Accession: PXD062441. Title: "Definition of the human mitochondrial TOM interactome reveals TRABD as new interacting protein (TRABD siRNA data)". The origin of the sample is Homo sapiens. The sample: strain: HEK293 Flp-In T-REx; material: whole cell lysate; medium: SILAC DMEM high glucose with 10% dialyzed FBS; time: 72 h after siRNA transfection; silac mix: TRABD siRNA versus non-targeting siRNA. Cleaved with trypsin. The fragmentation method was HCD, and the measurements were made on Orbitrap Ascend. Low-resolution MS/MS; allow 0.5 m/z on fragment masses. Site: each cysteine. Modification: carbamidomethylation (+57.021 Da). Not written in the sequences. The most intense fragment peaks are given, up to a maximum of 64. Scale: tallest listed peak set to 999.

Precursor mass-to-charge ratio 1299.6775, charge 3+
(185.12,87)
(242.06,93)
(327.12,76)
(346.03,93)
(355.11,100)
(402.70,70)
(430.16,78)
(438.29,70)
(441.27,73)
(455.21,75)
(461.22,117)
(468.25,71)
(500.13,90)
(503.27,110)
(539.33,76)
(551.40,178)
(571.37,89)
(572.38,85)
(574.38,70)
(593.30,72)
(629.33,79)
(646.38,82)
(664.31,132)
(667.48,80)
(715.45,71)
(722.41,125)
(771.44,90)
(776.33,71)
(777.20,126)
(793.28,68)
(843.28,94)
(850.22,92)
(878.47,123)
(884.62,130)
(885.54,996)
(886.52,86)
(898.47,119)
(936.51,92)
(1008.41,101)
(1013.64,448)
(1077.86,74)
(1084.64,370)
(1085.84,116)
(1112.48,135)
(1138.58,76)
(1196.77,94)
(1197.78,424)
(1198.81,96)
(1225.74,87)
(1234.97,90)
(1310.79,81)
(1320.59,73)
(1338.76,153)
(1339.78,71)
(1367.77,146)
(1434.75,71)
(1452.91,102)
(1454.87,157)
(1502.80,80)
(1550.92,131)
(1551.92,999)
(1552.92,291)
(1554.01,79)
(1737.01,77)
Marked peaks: y1 (185.12), y3 (461.22), y4 (574.38), b5 (593.30), b6 (722.41), y6-NH3 (771.44), y14^2 (776.33), b8 (878.47), y7 (885.54), y7+i (886.52), y8 (1013.64), y9 (1084.64), y9+i (1085.84), b10 (1112.48), y10 (1197.78), y10+i (1198.81), b11 (1225.74), y11 (1310.79), b12 (1338.76), b12+i (1339.78), y12 (1367.77), b13-H2O (1434.75), b13 (1452.91), y13 (1454.87), y29-H2O^2 (1550.92), y14 (1551.92), y14+i (1552.92), y16 (1737.01)
Top hit: DVLK[Label:13C(6)15N(2)]EEGVSFLINTFEGGGCGQPSGILAQPTLLYLR[Label:13C(6)15N(4)]
Posterior probability: 99%
Calculated monoisotopic mass: 3896.0149 Da
Mass error: -1.1 ppm
Explained intensity: 64%
Protein's organism: Homo sapiens
Residues whose order the peaks leave open: D1-E5, G7-V8, S9-F10, T14-C20, G21-Q22, P30-L32, Y34-L35